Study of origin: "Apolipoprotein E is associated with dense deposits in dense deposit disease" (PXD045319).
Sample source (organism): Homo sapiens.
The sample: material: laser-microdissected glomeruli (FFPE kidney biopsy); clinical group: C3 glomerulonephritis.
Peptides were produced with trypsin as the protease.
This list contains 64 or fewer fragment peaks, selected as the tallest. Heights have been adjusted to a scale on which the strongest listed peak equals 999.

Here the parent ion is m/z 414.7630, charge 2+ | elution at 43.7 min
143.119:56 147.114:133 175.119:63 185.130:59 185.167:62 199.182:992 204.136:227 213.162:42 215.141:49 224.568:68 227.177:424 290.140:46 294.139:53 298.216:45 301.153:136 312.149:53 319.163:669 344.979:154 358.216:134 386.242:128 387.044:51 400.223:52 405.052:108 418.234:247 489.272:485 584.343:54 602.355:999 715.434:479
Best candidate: ILLAVN[Deamidated]GK
Probability correct: 0.85
Runners-up: LLLAPSSK (confidence 0.10)
More than one peptide fits the precursor and some of the fragments.
Elemental formula: C38H69N9O11; Monoisotopic mass: 827.5117 Da; Error: -0.3 ppm; Bonds covered: 7 of 7; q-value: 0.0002; Measured neutral mass: 827.511 Da; Stretches of unproven order: none
Fragment annotation (first sequence): 147.114: y1+; 185.130: int. LA; 199.182: a2+; 204.136: y2+; 227.177: b2+; 298.216: int. LLA; 301.153: y3-H2O+; 319.163: y3+; 400.223: y4-H2O+; 418.234: y4+; 489.272: y5+; 602.355: y6+; 715.434: y7+